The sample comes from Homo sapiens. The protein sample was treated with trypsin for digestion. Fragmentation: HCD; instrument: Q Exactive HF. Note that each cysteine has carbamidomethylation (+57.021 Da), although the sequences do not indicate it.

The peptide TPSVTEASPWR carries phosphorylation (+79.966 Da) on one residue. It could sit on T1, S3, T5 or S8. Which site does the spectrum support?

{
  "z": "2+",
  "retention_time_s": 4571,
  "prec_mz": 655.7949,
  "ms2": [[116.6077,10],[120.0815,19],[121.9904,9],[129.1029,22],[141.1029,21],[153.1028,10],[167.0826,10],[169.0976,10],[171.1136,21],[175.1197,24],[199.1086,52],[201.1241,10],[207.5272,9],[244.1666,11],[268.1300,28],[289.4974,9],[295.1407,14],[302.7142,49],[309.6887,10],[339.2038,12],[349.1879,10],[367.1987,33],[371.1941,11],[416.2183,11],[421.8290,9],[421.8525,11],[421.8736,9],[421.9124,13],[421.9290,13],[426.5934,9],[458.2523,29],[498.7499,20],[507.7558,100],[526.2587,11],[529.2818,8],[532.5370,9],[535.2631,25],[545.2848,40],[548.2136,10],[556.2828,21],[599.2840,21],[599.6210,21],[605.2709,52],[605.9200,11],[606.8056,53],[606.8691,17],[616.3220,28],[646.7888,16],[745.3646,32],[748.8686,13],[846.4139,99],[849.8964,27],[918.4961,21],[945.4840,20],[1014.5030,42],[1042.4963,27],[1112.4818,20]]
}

It is on S3, making the peptide TPS(+79.97)VTEASPWR. S3 fits b2+ at 199.1086, y10++ at 605.2709 and y9+ at 1112.4818; the alternative, T1, fails to. y7+ at 846.4139 and y8+ at 945.4840 can be matched with the modification on S3, but not with it on T5. The observation of y4+ at 545.2848, y6+ at 745.3646 and y7+ at 846.4139 is consistent with S3 and inconsistent with S8.

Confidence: 0.99
Peaks accounted for: y1+ at 175.12; y3+ at 458.25; y4+ at 545.28; y5+ at 616.32; y6+ at 745.36; y7+ at 846.41; y8+ at 945.48; y9+ at 1112.48; y10++ at 605.27; b2+ at 199.11; y9-H3PO4+ at 1014.50; y9-H3PO4++ at 507.76; y10-H3PO4++ at 556.28; b3-H3PO4+ at 268.13; b4-H3PO4+ at 367.20; b5-H2O+ at 548.21; a2+ at 171.11; precursor-H3PO4++ at 606.81; precursor-H2O++ at 646.79; VT internal at 201.12